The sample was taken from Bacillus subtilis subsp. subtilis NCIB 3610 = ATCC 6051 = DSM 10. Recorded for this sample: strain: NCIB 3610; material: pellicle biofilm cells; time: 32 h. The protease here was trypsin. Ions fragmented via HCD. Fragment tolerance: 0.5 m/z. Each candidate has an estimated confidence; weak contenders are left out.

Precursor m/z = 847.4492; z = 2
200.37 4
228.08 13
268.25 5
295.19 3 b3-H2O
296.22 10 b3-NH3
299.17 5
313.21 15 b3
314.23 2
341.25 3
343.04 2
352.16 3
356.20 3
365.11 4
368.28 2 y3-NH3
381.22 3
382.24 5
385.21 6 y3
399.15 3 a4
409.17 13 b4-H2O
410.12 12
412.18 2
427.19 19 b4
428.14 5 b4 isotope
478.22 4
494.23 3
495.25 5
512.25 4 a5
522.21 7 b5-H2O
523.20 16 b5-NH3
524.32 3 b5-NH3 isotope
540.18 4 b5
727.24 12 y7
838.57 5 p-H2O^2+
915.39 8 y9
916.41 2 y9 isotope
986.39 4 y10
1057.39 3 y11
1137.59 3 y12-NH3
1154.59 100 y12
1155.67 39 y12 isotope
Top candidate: QAINIPAAGMPGGMPIR (0.99)
Formula: C73H124N22O20S2; Calculated monoisotopic mass: 1692.8804 Da; Error: +2.1 ppm; Matched intensity: 78%; Cleavages seen: 8 of 16; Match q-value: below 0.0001; Source protein: Uncharacterized protein YdjI (ydjI, O34789); Location: 107-123; Organism: Bacillus subtilis; Neutral mass: 1692.884 Da; Stretches of unproven order: Q1-I3, G9-M10, P11-M14, P15-R17